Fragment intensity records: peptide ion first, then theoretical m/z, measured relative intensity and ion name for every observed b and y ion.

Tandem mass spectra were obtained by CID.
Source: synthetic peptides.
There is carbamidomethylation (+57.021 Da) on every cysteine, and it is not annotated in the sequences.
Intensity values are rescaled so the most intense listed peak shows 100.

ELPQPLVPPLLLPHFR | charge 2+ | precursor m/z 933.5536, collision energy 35
-----
468.2453 : 2 <b4>
545.3320 : 5 <y9^2>
556.2991 : 12 <y4>
669.3831 : 3 <y5>
678.3821 : 2 <b6>
699.9346 : 11 <y12^2>
777.4505 : 26 <b7>
782.4672 : 2 <y6>
812.4903 : 43 <y14^2>
869.0323 : 4 <y15^2>
992.6040 : 2 <y8>
1089.6567 : 100 <y9>
1188.7252 : 6 <y10>
1197.7241 : 2 <b11>
1310.8082 : 5 <b12>
1398.8621 : 16 <y12>
-----

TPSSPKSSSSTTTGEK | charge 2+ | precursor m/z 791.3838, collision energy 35
-----
276.1554 : 4 <y2>
286.1397 : 4 <b3>
333.1768 : 8 <y3>
373.1718 : 6 <b4>
434.2245 : 17 <y4>
470.2245 : 4 <b5>
535.2722 : 10 <y5>
556.7751 : 10 <y11^2>
574.7751 : 2 <b12^2>
598.3195 : 12 <b6>
605.3015 : 40 <y12^2>
636.3199 : 10 <y6>
648.8175 : 46 <y13^2>
653.8097 : 2 <b14^2>
685.3515 : 4 <b7>
692.3336 : 87 <y14^2>
718.3310 : 10 <b15^2>
723.3519 : 13 <y7>
740.8599 : 44 <y15^2>
772.3835 : 10 <b8>
810.3840 : 15 <y8>
859.4156 : 4 <b9>
897.4160 : 21 <y9>
984.4480 : 71 <y10>
1047.4952 : 6 <b11>
1112.5430 : 19 <y11>
1148.5430 : 6 <b12>
1209.5957 : 100 <y12>
1249.5907 : 10 <b13>
1296.6278 : 19 <y13>
1306.6121 : 8 <b14>
1383.6598 : 12 <y14>
1435.6547 : 13 <b15>
-----

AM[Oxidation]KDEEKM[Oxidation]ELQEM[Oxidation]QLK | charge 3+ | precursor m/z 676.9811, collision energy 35
-----
535.2908 : 17 <y4>
562.7336 : 17 <b9^2>
591.2443 : 33 <b5>
619.2756 : 33 <b10^2>
664.3334 : 33 <y5>
720.2869 : 33 <b6>
747.8262 : 17 <b12^2>
784.3707 : 25 <y12^2>
792.3920 : 50 <y6>
821.3439 : 8 <b13^2>
841.8842 : 92 <y13^2>
848.3818 : 17 <b7>
885.3732 : 17 <b14^2>
905.4761 : 100 <y7>
941.9152 : 33 <b15^2>
1034.5187 : 17 <y8>
-----

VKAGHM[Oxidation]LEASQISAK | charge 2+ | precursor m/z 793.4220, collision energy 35
-----
228.1707 : 2 <b2>
299.2078 : 4 <b3>
305.1819 : 18 <y3>
356.2292 : 2 <b4>
418.2660 : 13 <y4>
477.2473 : 2 <b9^2>
493.2881 : 24 <b5>
520.7633 : 5 <b10^2>
546.3246 : 9 <y5>
547.2816 : 4 <y10^2>
584.7926 : 13 <b11^2>
615.8110 : 25 <y11^2>
633.3566 : 24 <y6>
640.3235 : 13 <b6>
641.3347 : 16 <b12^2>
644.3217 : 20 <y12^2>
679.8403 : 100 <y13^2>
684.8506 : 25 <b13^2>
704.3937 : 38 <y7>
720.3692 : 64 <b14^2>
743.8878 : 27 <y14^2>
753.4076 : 22 <b7>
833.4363 : 27 <y8>
882.4502 : 22 <b8>
946.5204 : 40 <y9>
953.4873 : 11 <b9>
1040.5193 : 7 <b10>
1093.5558 : 31 <y10>
1168.5779 : 15 <b11>
1230.6147 : 11 <y11>
1281.6620 : 27 <b12>
1287.6361 : 11 <y12>
1358.6732 : 13 <y13>
1368.6940 : 9 <b13>
1439.7311 : 7 <b14>
-----

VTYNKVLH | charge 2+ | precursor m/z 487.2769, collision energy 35
-----
156.0768 : 30 <y1>
201.1234 : 16 <b2>
269.1608 : 10 <y2>
364.1867 : 2 <b3>
368.2292 : 9 <y3>
387.2189 : 71 <y6^2>
409.7422 : 3 <b7^2>
437.7427 : 77 <y7^2>
478.2296 : 100 <b4>
496.3242 : 8 <y4>
606.3246 : 4 <b5>
610.3671 : 19 <y5>
705.3930 : 10 <b6>
773.4304 : 57 <y6>
818.4771 : 48 <b7>
874.4781 : 8 <y7>
-----

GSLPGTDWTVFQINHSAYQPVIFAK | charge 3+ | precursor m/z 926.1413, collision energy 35
-----
881.9674 : 10 <y15^2>
982.0255 : 7 <y17^2>
1075.0651 : 14 <y18^2>
1132.5786 : 10 <y19^2>
1183.1024 : 3 <y20^2>
1211.6132 : 14 <y21^2>
1260.6736 : 100 <y11>
-----

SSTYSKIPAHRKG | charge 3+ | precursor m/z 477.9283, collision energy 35
-----
175.0713 : 8 <b2>
249.1508 : 6 <y4^2>
333.1957 : 48 <y6^2>
360.2354 : 2 <y3>
389.7378 : 10 <y7^2>
453.7852 : 14 <y8^2>
497.2943 : 84 <y4>
568.3314 : 8 <y5>
578.8329 : 80 <y10^2>
629.3568 : 100 <y11^2>
654.3093 : 6 <b6>
665.3842 : 44 <y6>
672.8727 : 8 <y12^2>
767.3934 : 12 <b7>
778.4683 : 4 <y7>
-----

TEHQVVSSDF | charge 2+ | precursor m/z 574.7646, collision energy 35
-----
166.0863 : 8 <y1>
281.1132 : 24 <y2>
347.6796 : 1 <b6^2>
368.1565 : 16 <b3>
391.1956 : 3 <b7^2>
434.7116 : 2 <b8^2>
455.1772 : 49 <y4>
459.7194 : 2 <y8^2>
492.2251 : 57 <b9^2>
496.2150 : 5 <b4>
554.2457 : 20 <y5>
595.2834 : 27 <b5>
653.3141 : 2 <y6>
694.3519 : 100 <b6>
781.3839 : 20 <b7>
868.4159 : 11 <b8>
918.4316 : 1 <y8>
983.4429 : 25 <b9>
-----

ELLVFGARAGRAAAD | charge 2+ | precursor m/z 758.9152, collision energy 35
-----
243.1339 : 13 <b2>
356.2180 : 19 <b3>
429.7307 : 2 <y9^2>
455.2864 : 6 <b4>
458.2414 : 7 <y10^2>
503.2572 : 4 <y5>
531.7756 : 7 <y11^2>
560.2787 : 17 <y6>
581.3098 : 13 <y12^2>
585.8408 : 46 <b11^2>
602.3548 : 2 <b5>
621.3593 : 7 <b12^2>
631.3158 : 26 <y7>
637.8518 : 17 <y13^2>
656.8779 : 37 <b13^2>
692.3964 : 96 <b14^2>
694.3939 : 100 <y14^2>
730.4134 : 11 <b7>
787.4169 : 2 <y8>
858.4540 : 4 <y9>
886.5145 : 15 <b8>
915.4755 : 7 <y10>
957.5516 : 6 <b9>
1014.5731 : 4 <b10>
1062.5439 : 7 <y11>
-----